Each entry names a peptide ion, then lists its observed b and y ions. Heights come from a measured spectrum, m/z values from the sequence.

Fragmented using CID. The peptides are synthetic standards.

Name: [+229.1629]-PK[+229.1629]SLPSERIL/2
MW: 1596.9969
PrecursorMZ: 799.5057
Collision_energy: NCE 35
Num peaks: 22
357.711 2 y6²⁺
401.287 19 y3
414.253 1 y7²⁺
457.769 1 y8²⁺
491.328 2 b5²⁺
530.330 3 y4
534.845 4 b6²⁺
599.366 19 b7²⁺
617.362 3 y5
636.398 2 y9²⁺
677.416 100 b8²⁺
684.481 24 b2
714.414 40 y6
733.958 76 b9²⁺
771.513 36 b3
827.499 9 y7
884.597 38 b4
914.531 19 y8
981.650 2 b5
1068.682 4 b6
1197.724 27 b7
1271.788 3 y9

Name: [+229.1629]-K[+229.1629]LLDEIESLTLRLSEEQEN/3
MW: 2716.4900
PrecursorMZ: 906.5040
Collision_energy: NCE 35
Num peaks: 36
464.815 19 b4²⁺
529.337 19 b5²⁺
559.278 6 y9²⁺
585.879 25 b6²⁺
587.428 6 b1
609.802 11 y10²⁺
650.400 61 b7²⁺
666.344 3 y11²⁺
693.916 25 b8²⁺
700.512 3 b2
735.279 8 y6
750.458 17 b9²⁺
774.381 11 y13²⁺
800.982 28 b10²⁺
813.596 8 b3
830.923 22 y14²⁺
848.363 25 y7
857.524 3 b11²⁺
895.444 31 y15²⁺
928.623 11 b4
935.574 14 b12²⁺
952.958 3 y16²⁺
992.116 14 b13²⁺
1004.464 3 y8
1009.500 3 y17²⁺
1035.632 100 b14²⁺
1057.666 6 b5
1100.154 31 b15²⁺
1117.548 8 y9
1164.675 39 b16²⁺
1170.750 11 b6
1218.596 11 y10
1228.704 22 b17²⁺
1293.226 8 b18²⁺
1299.792 3 b7
1418.712 6 y12

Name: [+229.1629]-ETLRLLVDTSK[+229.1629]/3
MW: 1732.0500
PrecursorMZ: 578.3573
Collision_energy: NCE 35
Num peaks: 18
359.213 4 b1
365.226 10 b4²⁺
376.276 7 y1
421.768 3 b5²⁺
460.260 2 b2
463.308 8 y2
478.311 7 b6²⁺
527.845 11 b7²⁺
564.355 87 y3
585.358 100 b8²⁺
635.882 4 b9²⁺
637.406 2 y9²⁺
679.382 18 y4
687.930 6 y10²⁺
778.451 7 y5
891.535 3 y6
1004.619 3 y7
1169.709 1 b8

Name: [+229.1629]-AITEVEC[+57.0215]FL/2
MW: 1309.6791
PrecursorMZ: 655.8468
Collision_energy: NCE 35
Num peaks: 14
279.170 30 y2
301.207 5 b1
414.291 14 b2
439.201 34 y3
515.339 7 b3
568.244 41 y4
644.382 16 b4
667.312 7 y5
743.450 55 b5
796.355 2 y6
872.493 52 b6
897.402 7 y7
1032.523 100 b7
1179.592 5 b8

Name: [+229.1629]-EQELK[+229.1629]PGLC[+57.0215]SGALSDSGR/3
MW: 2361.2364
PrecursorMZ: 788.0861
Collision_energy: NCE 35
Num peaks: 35
319.172 34 y3
359.213 8 b1
434.199 2 y4
487.271 5 b2
505.222 2 y10²⁺
521.231 2 y5
543.832 45 b5²⁺
616.314 16 b3
620.869 12 b7²⁺
634.315 3 y6
638.801 9 y13²⁺
677.411 9 b8²⁺
705.353 4 y7
729.398 13 b4
757.426 24 b9²⁺
762.374 14 y8
800.942 4 b10²⁺
817.430 6 y14²⁺
829.453 13 b11²⁺
849.406 10 y9
864.971 15 b12²⁺
873.972 19 y15²⁺
921.513 17 b13²⁺
938.493 2 y16²⁺
965.029 5 b14²⁺
1002.523 9 y17²⁺
1009.437 11 y10
1022.543 100 b15²⁺
1066.059 4 b16²⁺
1086.656 15 b5
1094.570 16 b17²⁺
1122.521 4 y11
1179.542 2 y12
1276.595 35 y13
1353.814 2 b8

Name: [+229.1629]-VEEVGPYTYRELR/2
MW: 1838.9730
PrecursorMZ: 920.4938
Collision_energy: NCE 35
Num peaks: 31
288.203 31 y2
329.239 21 b1
417.246 10 y3
458.281 50 b2
549.291 2 y8²⁺
573.347 3 y4
577.801 2 y9²⁺
587.324 100 b3
627.336 20 y10²⁺
686.392 45 b4
691.857 25 y11²⁺
712.375 18 b10²⁺
736.410 3 y5
743.414 35 b5
756.378 12 y12²⁺
776.896 38 b11²⁺
833.438 56 b12²⁺
837.458 11 y6
840.466 5 b6
1000.521 2 y7
1003.530 16 b7
1097.574 31 y8
1104.578 11 b8
1154.595 28 y9
1253.664 41 y10
1267.641 8 b9
1382.706 25 y11
1423.742 10 b10
1511.749 8 y12
1552.785 67 b11
1665.869 33 b12

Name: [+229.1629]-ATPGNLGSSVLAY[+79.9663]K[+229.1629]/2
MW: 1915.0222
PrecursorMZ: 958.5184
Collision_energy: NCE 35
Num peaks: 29
301.207 27 b1
376.276 27 y1
402.255 76 b2
499.308 4 b3
556.329 8 b4
619.305 45 y2
670.372 38 b5
690.343 63 y3
709.368 4 y11²⁺
757.895 25 y12²⁺
783.456 46 b6
803.427 80 y4
808.418 15 y13²⁺
840.478 25 b7
902.495 31 y5
927.510 53 b8
989.527 35 y6
1014.542 18 b9
1076.559 21 y7
1113.610 42 b10
1133.581 59 y8
1226.694 44 b11
1246.665 23 y9
1297.731 33 b12
1360.708 14 y10
1417.729 39 y11
1514.782 100 y12
1540.761 12 b13
1615.829 7 y13

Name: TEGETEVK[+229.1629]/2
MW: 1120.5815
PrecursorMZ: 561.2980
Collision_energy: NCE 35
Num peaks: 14
231.098 20 b2
288.119 7 b3
353.221 4 y4²⁺
376.276 100 y1
417.162 29 b4
446.253 6 y6²⁺
475.344 79 y2
518.209 12 b5
604.387 29 y3
647.252 22 b6
705.434 53 y4
746.320 31 b7
834.477 5 y5
891.498 38 y6